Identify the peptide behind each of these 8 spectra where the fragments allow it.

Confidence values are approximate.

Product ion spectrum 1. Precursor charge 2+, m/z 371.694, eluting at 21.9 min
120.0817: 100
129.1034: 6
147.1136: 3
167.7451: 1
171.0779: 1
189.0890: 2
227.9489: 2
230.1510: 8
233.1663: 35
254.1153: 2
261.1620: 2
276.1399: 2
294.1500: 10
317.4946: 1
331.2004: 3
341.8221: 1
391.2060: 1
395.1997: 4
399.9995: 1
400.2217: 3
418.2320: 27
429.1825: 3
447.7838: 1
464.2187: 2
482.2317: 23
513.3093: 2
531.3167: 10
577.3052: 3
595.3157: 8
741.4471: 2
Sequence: unidentified
Observed mass: 741.373 Da

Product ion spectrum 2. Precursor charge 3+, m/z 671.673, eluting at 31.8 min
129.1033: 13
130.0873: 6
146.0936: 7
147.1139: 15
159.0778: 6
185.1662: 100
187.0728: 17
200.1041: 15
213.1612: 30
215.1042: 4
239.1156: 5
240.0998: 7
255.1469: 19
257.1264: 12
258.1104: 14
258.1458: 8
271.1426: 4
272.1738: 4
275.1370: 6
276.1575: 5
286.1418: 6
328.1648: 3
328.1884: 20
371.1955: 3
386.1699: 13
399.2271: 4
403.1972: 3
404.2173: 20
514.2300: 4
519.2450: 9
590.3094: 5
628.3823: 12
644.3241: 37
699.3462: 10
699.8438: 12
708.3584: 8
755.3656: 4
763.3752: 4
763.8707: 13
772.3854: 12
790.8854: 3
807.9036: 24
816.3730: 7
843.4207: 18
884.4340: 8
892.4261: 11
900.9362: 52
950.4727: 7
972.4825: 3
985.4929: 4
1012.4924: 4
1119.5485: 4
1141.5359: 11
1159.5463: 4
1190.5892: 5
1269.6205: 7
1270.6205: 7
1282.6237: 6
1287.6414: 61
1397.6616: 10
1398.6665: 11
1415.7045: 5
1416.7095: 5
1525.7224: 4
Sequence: unidentified
Observed mass: 2011.997 Da

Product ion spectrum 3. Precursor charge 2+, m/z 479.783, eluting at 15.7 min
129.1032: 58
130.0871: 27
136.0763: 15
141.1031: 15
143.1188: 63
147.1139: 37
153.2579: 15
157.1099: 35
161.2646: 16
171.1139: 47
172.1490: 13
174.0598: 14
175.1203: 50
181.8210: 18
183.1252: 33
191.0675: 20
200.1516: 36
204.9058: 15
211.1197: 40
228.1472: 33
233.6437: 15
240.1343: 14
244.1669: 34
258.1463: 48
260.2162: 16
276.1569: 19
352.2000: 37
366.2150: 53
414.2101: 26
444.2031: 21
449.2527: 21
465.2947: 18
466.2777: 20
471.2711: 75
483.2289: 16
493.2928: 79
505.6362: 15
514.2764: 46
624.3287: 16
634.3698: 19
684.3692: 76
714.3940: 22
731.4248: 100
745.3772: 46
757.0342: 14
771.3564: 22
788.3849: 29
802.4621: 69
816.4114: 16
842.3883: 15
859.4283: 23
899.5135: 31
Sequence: RAPPAPPPR
Probability correct: 0.80
Observed mass: 957.551 Da
Peak annotations:
m/z 731.4248: y7
m/z 493.2928: b5
m/z 471.2711: prec-NH3(2+)
m/z 802.4621: y8
m/z 366.2150: y7(2+)
m/z 175.1203: y1
m/z 211.1197: b2-NH3
m/z 352.2000: y3-NH3
m/z 200.1516: a2
m/z 157.1099: y1-H2O
m/z 228.1472: b2
m/z 714.3940: y7-NH3
m/z 449.2527: y4-NH3
m/z 466.2777: y4
m/z 634.3698: y6
m/z 465.2947: a5
m/z 233.6437: y4(2+)

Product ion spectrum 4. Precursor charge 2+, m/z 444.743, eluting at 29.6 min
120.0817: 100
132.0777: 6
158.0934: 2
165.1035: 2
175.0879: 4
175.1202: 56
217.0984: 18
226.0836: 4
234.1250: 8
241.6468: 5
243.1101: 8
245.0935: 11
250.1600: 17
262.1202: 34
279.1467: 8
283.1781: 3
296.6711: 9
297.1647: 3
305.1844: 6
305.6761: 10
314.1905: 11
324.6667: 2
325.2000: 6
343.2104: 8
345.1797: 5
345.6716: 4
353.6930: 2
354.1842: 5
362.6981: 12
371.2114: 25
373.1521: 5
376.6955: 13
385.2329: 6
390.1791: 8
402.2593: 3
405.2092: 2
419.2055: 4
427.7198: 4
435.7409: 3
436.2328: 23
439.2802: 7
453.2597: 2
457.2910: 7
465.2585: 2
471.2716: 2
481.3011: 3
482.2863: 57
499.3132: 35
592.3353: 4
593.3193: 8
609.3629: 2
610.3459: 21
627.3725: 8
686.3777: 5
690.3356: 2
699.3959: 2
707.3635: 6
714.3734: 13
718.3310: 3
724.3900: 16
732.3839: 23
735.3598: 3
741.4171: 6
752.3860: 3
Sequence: unassigned
Observed mass: 887.471 Da

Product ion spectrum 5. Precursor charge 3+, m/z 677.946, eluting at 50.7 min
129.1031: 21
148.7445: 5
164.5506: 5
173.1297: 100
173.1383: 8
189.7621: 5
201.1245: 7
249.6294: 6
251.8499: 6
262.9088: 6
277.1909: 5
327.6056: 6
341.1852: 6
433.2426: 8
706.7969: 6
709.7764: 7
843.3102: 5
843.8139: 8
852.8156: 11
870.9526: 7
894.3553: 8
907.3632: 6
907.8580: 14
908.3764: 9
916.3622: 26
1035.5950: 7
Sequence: unknown
Observed mass: 2030.816 Da

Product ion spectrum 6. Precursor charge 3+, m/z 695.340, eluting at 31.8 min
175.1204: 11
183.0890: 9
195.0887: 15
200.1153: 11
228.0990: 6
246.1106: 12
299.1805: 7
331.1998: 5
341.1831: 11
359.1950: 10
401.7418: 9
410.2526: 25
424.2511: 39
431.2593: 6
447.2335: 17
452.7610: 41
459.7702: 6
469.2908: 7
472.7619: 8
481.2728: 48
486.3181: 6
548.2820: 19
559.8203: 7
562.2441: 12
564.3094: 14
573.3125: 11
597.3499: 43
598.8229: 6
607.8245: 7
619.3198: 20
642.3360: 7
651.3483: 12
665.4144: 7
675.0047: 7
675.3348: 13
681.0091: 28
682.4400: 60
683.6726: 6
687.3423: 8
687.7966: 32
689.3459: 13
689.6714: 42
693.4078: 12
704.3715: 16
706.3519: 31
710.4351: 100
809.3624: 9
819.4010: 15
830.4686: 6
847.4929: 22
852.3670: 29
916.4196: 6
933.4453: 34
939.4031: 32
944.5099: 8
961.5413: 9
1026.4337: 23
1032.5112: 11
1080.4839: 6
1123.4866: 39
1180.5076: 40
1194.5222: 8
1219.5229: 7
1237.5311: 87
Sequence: not identified
Observed mass: 2082.998 Da

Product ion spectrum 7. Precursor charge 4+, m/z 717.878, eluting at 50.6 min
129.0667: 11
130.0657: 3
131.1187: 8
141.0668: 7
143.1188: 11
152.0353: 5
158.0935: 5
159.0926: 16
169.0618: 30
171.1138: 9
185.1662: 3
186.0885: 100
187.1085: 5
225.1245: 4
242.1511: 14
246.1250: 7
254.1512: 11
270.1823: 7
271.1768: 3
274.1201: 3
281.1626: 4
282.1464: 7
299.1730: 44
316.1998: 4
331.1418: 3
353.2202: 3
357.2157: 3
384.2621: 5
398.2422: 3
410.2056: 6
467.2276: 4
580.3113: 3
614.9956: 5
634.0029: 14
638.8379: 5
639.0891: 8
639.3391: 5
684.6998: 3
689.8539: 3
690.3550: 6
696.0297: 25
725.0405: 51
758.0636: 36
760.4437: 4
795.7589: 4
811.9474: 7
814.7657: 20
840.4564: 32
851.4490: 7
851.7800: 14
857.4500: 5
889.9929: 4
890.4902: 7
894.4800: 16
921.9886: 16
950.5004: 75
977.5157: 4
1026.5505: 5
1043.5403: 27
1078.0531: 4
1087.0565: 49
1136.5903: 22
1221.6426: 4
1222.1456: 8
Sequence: unassigned
Observed mass: 2867.483 Da

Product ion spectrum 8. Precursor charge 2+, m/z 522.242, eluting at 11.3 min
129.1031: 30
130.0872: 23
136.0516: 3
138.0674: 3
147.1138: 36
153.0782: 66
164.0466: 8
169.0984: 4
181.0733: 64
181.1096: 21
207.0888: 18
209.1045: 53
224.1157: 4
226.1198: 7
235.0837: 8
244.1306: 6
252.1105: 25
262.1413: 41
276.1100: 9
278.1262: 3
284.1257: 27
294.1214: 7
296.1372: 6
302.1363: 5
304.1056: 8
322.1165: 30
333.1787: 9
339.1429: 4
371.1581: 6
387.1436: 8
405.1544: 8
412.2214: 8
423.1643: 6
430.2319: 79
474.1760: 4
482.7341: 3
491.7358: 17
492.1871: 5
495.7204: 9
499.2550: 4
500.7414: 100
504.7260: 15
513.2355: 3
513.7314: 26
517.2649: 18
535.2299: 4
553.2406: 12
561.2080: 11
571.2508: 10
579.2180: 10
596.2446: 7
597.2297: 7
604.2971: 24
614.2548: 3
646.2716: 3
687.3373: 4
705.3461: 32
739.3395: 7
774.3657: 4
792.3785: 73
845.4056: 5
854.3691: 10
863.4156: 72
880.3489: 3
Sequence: HSTSNSPEGK
Probability correct: 0.70
Observed mass: 1042.469 Da
Peak annotations:
m/z 430.2319: y4
m/z 147.1138: y1
m/z 129.1031: y1-H2O
m/z 284.1257: internal PEG
m/z 513.7314: prec-NH3(2+)
m/z 130.0872: y1-NH3
m/z 207.0888: b2-H2O
m/z 517.2649: y5
m/z 333.1787: y3
m/z 412.2214: y4-H2O
m/z 597.2297: b6-NH3
m/z 596.2446: b6-H2O
m/z 371.1581: internal SPEG
m/z 499.2550: y5-H2O
m/z 513.2355: prec-H2O(2+)
m/z 880.3489: b9-NH3
m/z 614.2548: b6

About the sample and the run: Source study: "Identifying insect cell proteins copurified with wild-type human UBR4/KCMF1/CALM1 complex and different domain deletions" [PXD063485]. organism=Trichoplusia ni. Conditions of this sample: strain: High Five cells; material: purified recombinant human UBR4/KCMF1/CALM1 complex with copurified insect proteins; extract: HisTrap affinity and size-exclusion purification. Digestion of the proteins employed trypsin. The mass spectrometer used was Orbitrap Exploris 480, with HCD as the fragmentation method.